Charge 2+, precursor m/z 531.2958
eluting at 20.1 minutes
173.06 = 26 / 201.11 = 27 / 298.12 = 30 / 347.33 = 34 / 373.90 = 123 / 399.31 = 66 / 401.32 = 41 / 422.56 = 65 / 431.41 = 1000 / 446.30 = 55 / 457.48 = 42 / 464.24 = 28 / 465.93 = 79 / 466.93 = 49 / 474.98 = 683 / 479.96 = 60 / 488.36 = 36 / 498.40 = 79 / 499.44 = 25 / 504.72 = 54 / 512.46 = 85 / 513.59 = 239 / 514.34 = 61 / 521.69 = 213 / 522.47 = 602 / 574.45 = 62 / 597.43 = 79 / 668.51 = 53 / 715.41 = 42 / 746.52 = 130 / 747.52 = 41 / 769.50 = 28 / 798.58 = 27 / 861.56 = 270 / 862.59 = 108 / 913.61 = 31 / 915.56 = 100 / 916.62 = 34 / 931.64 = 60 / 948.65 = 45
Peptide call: LSN(deam)GDKVTVK, almost certain
Modifications: deamidation on N3 | Formula: C45H80N12O17 | Calculated monoisotopic mass: 1060.5764 Da | Intensity explained: 71% | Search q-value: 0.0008 | Protein: Zinc-ribbon domain-containing protein (SAMN02745229_03081, A0A1M6B3I8) | Species: Butyrivibrio fibrisolvens | Observed mass: 1060.577 Da
Peak annotations:
mz,ion
431.41,y(8)++
474.98,y(9)++
522.47,precursor-H2O++
861.56,y(8)
746.52,y(7)
373.90,y(7)++
862.59,y(8) 13C
915.56,b(9)
574.45,y(5)
931.64,y(9)-NH3
446.30,y(4)
948.65,y(9)
715.41,b(7)
747.52,y(7) 13C
488.36,b(5)
347.33,y(3)
916.62,b(9) 13C
298.12,b(3)-H2O
201.11,b(2)
798.58,b(8)-H2O

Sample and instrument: Recorded for this sample: medium: YCFA medium. Protease for the digest: trypsin. Fragmented using CID. MS2 resolution: low (0.5 m/z tolerance).